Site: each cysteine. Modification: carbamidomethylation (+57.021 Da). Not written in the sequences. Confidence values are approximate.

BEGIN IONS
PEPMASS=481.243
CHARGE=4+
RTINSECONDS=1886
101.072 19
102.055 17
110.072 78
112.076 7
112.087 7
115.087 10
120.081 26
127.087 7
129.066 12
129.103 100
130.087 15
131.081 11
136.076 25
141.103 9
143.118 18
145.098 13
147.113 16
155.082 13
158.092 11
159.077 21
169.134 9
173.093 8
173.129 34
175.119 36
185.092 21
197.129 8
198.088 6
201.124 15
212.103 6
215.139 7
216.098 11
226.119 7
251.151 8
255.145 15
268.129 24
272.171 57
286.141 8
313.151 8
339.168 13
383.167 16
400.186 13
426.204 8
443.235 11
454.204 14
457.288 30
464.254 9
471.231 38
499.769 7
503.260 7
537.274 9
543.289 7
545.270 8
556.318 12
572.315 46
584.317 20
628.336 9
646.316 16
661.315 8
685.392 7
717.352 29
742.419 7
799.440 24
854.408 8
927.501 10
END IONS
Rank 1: QRDALQQDLHATGSEPR, 99%
PTMs: none; Elemental formula: C78H128N28O29; Backbone bonds with an ion: 8 of 16; Protein's organism: Homo sapiens; Precursor neutral mass: 1920.943 Da; Residues whose order the peaks leave open: Q1-A4, Q6-L9, G13-E15
Annotation:
H immonium 110.07
y2 272.17
b4 471.23
y1 175.12
y7 717.35
b5 584.32
a1 101.07
E immonium 102.06
y6 646.32
b3-NH3 383.17
y2-NH3 255.15
b4-NH3 454.20
a5 556.32
a4 443.24
y1-NH3 158.09
y8 854.41
y12-NH3²⁺ 661.32
y5 545.27
R-NH3 immonium 112.09

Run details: Sample: Homo sapiens. Sample conditions: material: peripheral blood mononuclear cells; treatment: untreated control; extract: cytoplasmic proteins; method: LC-MS/MS, Q Exactive. Enzyme: trypsin. Spectra were acquired by HCD fragmentation.